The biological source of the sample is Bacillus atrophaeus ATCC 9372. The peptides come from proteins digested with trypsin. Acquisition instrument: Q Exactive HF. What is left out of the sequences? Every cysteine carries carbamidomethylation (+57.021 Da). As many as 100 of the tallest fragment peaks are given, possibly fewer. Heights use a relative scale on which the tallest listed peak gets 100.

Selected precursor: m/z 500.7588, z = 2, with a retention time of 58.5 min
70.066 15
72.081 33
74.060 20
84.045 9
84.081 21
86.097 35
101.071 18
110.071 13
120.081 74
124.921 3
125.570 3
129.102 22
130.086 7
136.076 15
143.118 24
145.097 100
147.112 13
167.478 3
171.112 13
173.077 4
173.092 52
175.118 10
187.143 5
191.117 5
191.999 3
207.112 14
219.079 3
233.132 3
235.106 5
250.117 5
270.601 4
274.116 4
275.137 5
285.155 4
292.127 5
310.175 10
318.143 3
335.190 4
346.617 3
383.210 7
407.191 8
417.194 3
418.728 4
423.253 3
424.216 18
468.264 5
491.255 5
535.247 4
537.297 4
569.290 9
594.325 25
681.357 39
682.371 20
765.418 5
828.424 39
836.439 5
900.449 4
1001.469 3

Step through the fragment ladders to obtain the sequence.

The 2+ precursor at m/z 500.7588 corresponds to a neutral mass of 999.503 Da.

y ladder, starting at 19.018 for water plus a proton, read from the C-terminus:
y1 147.112: +128.094 = K
y2 310.175: +163.063 = Y
y3 424.216: +114.041 = N
y4 537.297: +113.081 = L/I
y5 594.325: +57.028 = G
y6 681.357: +87.032 = S
y7 828.424: +147.067 = F
From the last y ion to the whole peptide (MH+): 172.09 = tentatively A + T, order unknown

In the b series, reading runs from the N-terminus and begins at a proton (1.007):
b2 173.092: +172.085 = tentatively A + T, order unknown
b4 407.191: +234.099 = tentatively A + Y, or F + S, or H + P, order unknown

Putting the steps together: [gap 172.085]FSGLNYK. This is not a full sequence. L = Leu or Ile.

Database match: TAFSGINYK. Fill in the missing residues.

The gap of 172.085 is TA, calculated 172.085.
Whole peptide: calculated 999.503 Da, measured 999.503.

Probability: 0.99
Identified fragments: y(1)+ = 147.11, y(2)+ = 310.18, y(3)+ = 424.22, y(4)+ = 537.30, y(5)+ = 594.33, y(6)+ = 681.36, y(7)+ = 828.42, b(2)+ = 173.09, b(4)+ = 407.19, y(1)-H2O+ = 129.10, y(1)-NH3+ = 130.09, a(1)+ = 74.06, a(2)+ = 145.10, int. GI-CO = 143.12, int. GI = 171.11, int. FS-CO = 207.11, int. FS = 235.11, int. FSG-H2O = 274.12, int. GIN = 285.16, int. FSG = 292.13, imm. K-NH3 = 84.08, imm. L/I = 86.10, imm. F = 120.08, imm. Y = 136.08